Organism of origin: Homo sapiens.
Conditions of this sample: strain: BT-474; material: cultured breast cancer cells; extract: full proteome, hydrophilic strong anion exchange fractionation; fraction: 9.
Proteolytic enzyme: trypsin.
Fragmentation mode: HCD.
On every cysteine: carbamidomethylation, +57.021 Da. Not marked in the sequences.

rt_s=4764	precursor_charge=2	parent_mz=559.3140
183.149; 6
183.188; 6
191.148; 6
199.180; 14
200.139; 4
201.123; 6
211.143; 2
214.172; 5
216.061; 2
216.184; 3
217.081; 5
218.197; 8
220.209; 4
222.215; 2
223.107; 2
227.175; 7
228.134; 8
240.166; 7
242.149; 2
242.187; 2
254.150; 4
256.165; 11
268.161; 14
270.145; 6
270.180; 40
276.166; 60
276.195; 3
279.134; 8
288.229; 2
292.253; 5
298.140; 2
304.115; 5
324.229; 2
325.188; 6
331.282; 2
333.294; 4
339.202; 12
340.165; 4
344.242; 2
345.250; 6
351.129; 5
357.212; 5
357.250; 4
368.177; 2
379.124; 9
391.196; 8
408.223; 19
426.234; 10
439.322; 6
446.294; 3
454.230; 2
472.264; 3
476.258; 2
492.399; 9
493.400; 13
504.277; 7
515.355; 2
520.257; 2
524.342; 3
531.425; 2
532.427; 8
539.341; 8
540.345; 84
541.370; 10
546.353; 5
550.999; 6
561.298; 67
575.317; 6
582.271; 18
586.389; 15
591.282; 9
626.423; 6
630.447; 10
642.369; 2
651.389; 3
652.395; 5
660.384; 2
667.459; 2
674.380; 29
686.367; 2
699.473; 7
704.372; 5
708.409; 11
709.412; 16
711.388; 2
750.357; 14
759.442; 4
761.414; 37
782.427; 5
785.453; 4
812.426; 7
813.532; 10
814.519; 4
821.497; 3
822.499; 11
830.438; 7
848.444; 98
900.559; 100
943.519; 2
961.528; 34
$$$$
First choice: (carb)-LLSSLGIDTR
Posterior probability: 99%
Modified residues: carbamylation on the N-terminus
Explained intensity: 38%
Organism: Homo sapiens
Residues the ladder does not order: T9-R10
Fragment ions:
a2: 242.187
b2: 270.180
y2: 276.166
b3-H2O: 339.202
b3: 357.212
y3: 391.196
b4-H2O: 426.234
y9-H2O++: 472.264
y4: 504.277
y5: 561.298
y6: 674.380
y7: 761.414
y8-H2O: 830.438
y8: 848.444
y9: 961.528